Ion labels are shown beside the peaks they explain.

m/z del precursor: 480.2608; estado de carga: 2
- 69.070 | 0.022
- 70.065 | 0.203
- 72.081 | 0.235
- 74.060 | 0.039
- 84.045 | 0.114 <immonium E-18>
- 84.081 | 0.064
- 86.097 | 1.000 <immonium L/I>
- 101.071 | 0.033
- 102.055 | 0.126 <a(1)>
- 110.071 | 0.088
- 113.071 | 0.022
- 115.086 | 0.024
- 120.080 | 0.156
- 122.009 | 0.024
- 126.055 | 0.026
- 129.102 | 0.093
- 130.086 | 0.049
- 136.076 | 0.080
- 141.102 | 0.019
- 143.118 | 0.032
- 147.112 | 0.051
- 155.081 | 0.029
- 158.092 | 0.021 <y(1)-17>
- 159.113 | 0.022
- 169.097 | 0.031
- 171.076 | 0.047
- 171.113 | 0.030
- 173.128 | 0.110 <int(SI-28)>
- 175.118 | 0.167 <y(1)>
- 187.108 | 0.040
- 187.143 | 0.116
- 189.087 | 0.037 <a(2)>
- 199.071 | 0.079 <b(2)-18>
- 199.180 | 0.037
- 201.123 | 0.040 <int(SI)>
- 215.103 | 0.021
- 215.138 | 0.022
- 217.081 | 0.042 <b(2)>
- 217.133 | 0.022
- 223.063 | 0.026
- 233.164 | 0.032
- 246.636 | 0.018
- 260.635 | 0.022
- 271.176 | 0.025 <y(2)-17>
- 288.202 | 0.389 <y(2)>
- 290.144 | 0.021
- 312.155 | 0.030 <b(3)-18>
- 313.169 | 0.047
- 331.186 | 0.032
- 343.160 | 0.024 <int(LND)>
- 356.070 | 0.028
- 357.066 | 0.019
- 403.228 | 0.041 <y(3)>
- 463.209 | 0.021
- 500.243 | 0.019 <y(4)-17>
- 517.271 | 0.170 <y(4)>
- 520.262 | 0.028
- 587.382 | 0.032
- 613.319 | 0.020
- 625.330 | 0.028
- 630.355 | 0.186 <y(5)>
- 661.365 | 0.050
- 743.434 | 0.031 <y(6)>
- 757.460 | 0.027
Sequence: ESILNDIR
Match probability: 0.99
Also possible: -
Chemical formula: C40H70N12O15
Theoretical neutral mass: 958.5084 Da
Mass error: -1.4 ppm
Intensity explained: 55%
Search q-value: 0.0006
Measured neutral mass: 958.507 Da
Residues whose order the peaks leave open: E1-S2

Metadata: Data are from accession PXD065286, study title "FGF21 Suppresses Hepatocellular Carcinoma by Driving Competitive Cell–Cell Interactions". Sample: Canis lupus familiaris. The study asks how oncogenic hepatocytes trigger cell competition through FGF21, and whether S-nitrosylation of ASK1 drives this. This proteomics run maps S-nitrosylated cysteines on FLAG-tagged canine ASK1 from MDCK cells after tetracycline-induced Scrib knockdown. Sample conditions: strain: MDCK; material: cells; genotype: FLAG-tagged ASK1 stable expression with tetracycline-inducible Scrib shRNA; extract: biotin switch, anti-FLAG immunoprecipitation of ASK1, trypsin digest. Cleavage enzyme: trypsin. Which instrument? Q Exactive.